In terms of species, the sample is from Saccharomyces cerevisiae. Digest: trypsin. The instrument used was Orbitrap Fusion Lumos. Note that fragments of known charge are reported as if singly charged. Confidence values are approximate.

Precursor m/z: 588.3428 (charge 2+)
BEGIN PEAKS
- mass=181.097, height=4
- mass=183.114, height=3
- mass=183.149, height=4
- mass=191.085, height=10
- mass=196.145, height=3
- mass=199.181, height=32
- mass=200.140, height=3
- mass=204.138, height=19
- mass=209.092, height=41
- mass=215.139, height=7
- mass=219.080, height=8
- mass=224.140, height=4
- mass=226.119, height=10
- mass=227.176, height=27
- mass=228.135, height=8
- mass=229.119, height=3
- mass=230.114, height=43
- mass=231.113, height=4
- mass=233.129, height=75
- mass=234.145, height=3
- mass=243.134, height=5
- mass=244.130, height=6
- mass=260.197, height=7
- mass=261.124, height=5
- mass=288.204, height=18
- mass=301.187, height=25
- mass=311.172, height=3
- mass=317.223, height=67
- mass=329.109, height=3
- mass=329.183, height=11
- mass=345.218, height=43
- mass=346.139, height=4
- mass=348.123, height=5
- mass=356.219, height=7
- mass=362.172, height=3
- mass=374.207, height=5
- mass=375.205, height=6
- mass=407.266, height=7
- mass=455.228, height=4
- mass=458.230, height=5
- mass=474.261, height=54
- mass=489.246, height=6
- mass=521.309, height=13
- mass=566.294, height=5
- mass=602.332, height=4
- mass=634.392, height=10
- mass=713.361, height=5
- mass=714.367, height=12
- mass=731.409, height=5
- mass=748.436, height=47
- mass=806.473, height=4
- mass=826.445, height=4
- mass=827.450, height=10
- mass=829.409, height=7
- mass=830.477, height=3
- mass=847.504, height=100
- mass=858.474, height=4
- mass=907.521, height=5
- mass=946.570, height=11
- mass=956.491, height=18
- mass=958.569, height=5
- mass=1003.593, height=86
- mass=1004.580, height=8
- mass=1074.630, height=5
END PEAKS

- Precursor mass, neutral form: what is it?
  First m/z − 1.00728, then × 2: 1174.671 Da.

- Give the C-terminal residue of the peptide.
  Lysine, symbol K.

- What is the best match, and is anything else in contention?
  TAGVVNLNFLK (prob. 0.99)

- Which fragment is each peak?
  228.135	AGV internal
230.114	b3
260.197	y2
301.187	a4
311.172	b4-H2O
329.183	b4
375.205	LNF internal
407.266	y3
489.246	NLNF internal
521.309	y4
634.392	y5
731.409	y6-NH3
748.436	y6
830.477	y7-NH3
847.504	y7
946.570	y8
1003.593	y9
1074.630	y10

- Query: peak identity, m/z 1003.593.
  The peak at m/z 1003.593 is the ion y9, which here means the last 9 residues (GVVNLNFLK), charge 1+.